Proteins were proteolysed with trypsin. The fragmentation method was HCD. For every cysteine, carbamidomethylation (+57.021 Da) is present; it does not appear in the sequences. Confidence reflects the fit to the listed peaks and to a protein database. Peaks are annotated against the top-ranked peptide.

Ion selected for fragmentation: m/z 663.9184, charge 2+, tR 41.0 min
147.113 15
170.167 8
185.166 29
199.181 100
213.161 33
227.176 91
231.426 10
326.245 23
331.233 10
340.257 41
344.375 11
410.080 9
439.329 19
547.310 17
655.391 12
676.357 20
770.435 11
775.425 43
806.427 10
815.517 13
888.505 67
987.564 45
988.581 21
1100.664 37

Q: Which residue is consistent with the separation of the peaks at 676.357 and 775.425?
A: The gap equals 99.068 and corresponds to valine (V), which has a residue mass of 99.068.

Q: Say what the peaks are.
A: y1 = 147.113 | internal IV-CO = 185.166 | a2 = 199.181 | internal IV = 213.161 | b2 = 227.176 | internal IIV = 326.245 | y3 = 331.233 | b3 = 340.257 | b4 = 439.329 | y5 = 547.310 | precursor-NH3++ = 655.391 | y6 = 676.357 | y7 = 775.425 | y8 = 888.505 | y9 = 987.564 | y10 = 1100.664

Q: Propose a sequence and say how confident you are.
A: LIIVLVESELAK (prob. 99%)

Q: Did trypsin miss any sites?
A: No site was missed.